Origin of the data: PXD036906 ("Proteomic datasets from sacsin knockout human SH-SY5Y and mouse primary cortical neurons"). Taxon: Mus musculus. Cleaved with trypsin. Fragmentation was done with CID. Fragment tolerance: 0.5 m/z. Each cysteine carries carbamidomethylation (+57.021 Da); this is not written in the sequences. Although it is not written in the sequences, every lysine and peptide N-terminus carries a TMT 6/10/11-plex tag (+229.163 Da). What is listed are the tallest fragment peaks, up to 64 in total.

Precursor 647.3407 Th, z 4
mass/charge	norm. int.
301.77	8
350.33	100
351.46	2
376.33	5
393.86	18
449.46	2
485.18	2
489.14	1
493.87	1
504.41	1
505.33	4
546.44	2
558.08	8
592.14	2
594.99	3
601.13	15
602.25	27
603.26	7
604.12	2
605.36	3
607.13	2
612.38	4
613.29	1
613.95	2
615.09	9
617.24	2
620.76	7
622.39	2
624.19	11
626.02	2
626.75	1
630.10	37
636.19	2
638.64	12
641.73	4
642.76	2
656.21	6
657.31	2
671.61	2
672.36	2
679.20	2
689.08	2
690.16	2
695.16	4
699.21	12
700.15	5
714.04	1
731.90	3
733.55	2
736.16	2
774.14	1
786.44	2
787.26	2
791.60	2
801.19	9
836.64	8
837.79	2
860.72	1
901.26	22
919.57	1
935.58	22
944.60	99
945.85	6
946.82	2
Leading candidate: TPSPKEEDEEAESPPEK, probability 99%
Modified residues: only the fixed ones
Explained intensity: 66%
Bonds covered: 8 of 16
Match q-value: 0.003
Source protein: Nuclear ubiquitous casein and cyclin-dependent kinase substrate 1 (Nucks1, Q80XU3)
Protein positions: 202-218
Measured neutral mass: 2585.334 Da
Ion assignments: y3(2+) 301.77 | y4(2+) 350.33 | y1 376.33 | y5(2+) 393.86 | y2 505.33 | y3 602.25 | y3 13C 603.26 | b4 612.38 | b4 13C 613.29 | y4 699.21 | y4 13C 700.15 | y5 786.44 | b10(2+) 801.19 | b11(2+) 836.64 | b12(2+) 901.26 | b13-H2O(2+) 935.58 | b13(2+) 944.60